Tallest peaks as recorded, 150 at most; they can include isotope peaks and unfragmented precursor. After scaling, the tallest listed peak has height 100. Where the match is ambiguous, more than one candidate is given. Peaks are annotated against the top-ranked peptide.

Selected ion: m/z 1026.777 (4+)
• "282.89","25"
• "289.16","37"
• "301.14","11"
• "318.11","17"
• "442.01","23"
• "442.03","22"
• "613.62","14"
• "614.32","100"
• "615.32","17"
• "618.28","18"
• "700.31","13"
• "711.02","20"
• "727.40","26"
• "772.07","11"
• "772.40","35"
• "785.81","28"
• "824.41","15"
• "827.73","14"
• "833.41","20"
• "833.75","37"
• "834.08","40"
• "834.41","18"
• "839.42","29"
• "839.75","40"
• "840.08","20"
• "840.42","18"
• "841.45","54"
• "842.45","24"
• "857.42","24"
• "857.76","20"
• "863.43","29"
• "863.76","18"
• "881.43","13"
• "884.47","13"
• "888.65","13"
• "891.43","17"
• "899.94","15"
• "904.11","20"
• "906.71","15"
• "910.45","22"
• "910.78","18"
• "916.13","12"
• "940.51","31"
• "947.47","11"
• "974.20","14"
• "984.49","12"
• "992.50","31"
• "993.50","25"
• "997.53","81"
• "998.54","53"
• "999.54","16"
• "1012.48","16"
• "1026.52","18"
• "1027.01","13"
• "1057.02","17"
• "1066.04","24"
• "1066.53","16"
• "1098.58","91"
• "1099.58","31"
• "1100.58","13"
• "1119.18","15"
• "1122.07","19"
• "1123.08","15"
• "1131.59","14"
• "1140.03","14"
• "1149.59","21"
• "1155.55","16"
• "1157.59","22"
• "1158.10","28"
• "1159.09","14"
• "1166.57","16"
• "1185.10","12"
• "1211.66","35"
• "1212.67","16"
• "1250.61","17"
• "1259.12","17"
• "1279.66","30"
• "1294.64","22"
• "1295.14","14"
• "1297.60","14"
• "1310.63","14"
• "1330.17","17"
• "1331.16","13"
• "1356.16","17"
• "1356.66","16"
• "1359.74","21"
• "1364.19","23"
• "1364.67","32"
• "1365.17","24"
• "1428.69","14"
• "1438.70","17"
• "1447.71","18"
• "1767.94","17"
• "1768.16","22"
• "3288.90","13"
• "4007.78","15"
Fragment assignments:
289.16	y3
614.32	y6
615.32	y6 iso1
711.02	b20^3
727.40	y7
772.40	b22^3
824.41	y8-NH3
841.45	y8
842.45	y8 iso1
863.43	b25^3
863.76	b25^3 iso1
891.43	b17-H2O^2
916.13	b27^3
940.51	y9
992.50	b19^2
997.53	y10
998.54	y10 iso1
999.54	y10 iso2
1057.02	b20-H2O^2
1066.04	b20^2
1066.53	b20^2 iso1
1098.58	y11
1099.58	y11 iso1
1100.58	y11 iso2
1149.59	b22-NH3^2
1211.66	y12
1212.67	y12 iso1
1250.61	b24-NH3^2
1259.12	b24^2
1294.64	b25^2
1295.14	b25^2 iso1
1330.17	b26^2
1364.67	b27-H2O^2
1365.17	b27-H2O^2 iso1
1438.70	b28-NH3^2
Putative IDs:
* Q[Deamidated]THALGRPGEVEEVAHSIAFLASDAASFITGVNLPIDGGR, 0.20
* QTHALGRPGEVEEVAHSIAFLASDAASFITGVNLPIDGGR selected as M+1, 0.15
Deamidation and a 13C precursor both add about 1 Da.
Neutral mass: 4103.079 Da

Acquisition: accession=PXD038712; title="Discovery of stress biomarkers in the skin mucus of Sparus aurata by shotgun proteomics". Origin (species): Sparus aurata. Experimental condition: material: skin mucus; treatment: repeated net-handling. Peptides were generated by digestion with trypsin. The instrument used was Q Exactive.